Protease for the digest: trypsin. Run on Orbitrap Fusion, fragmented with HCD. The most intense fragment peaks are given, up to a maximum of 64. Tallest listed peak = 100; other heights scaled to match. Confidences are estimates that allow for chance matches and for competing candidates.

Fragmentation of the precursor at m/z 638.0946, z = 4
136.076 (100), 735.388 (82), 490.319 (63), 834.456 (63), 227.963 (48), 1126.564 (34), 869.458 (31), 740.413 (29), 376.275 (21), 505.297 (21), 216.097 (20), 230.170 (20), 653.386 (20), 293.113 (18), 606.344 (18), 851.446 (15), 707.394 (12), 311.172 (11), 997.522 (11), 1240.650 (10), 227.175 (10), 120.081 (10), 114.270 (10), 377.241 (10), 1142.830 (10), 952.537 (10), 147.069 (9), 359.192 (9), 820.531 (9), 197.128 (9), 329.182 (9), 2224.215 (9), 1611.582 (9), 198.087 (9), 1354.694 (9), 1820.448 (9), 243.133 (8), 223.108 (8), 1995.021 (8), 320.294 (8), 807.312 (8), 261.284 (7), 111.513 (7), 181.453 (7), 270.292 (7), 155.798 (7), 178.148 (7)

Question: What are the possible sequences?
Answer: [TMT6plex]-FQTEVYELLSQIESYNK[TMT6plex]
Probability correct: 99%

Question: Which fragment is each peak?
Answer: 376.275 (y1) | 490.319 (y2) | 653.386 (y3) | 740.413 (y4) | 869.458 (y5) | 377.241 (b1) | 505.297 (b2) | 606.344 (b3) | 735.388 (b4) | 834.456 (b5) | 997.522 (b6) | 1126.564 (b7) | 851.446 (y5-H2O) | 707.394 (a4) | 198.087 (int SQ-H2O) | 216.097 (int SQ) | 227.175 (int LL) | 243.133 (int EL) | 293.113 (int YE) | 311.172 (int LSQ-H2O) | 329.182 (int LSQ) | 120.081 (immonium F) | 136.076 (immonium Y) | 230.170 (intact tag)